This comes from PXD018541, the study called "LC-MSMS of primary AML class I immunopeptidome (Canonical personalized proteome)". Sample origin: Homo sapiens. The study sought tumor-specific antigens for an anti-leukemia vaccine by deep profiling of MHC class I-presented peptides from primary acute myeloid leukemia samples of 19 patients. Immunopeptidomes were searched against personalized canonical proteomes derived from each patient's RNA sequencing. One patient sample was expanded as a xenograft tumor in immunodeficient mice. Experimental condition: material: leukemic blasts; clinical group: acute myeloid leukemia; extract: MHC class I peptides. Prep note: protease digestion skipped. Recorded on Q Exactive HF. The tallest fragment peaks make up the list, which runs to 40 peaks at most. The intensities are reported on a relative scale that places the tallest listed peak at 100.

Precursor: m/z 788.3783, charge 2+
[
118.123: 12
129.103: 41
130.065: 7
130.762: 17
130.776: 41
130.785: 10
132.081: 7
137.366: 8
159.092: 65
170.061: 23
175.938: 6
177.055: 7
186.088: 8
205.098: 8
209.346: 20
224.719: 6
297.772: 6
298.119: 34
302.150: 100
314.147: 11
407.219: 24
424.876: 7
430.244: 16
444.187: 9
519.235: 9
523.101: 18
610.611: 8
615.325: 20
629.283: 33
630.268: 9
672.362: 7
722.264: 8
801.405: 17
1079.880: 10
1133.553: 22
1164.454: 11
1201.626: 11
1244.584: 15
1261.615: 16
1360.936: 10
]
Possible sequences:
- WQQGQFWGQKPW | confident, 99%
Modified residues: none
Molecular formula: C77H98N20O17
Theoretical neutral mass: 1574.7419 Da
Share of listed intensity explained: 48%
From protein: Heterogeneous nuclear ribonucleoprotein U (HNRNPU, Q00839)
Protein positions: 805-816
Neutral mass: 1574.742 Da
Stretches of unproven order: W1-Q2, G4-F6, G8-Q9
Matched peaks:
mz,ion
302.150,y2
159.092,immonium W
298.119,b2-NH3
1133.553,y9
615.325,y5
801.405,y6
430.244,y3
1261.615,y10
1244.584,y10-NH3
314.147,internal-QQG
519.235,internal-GQFW
186.088,internal-QG
205.098,y1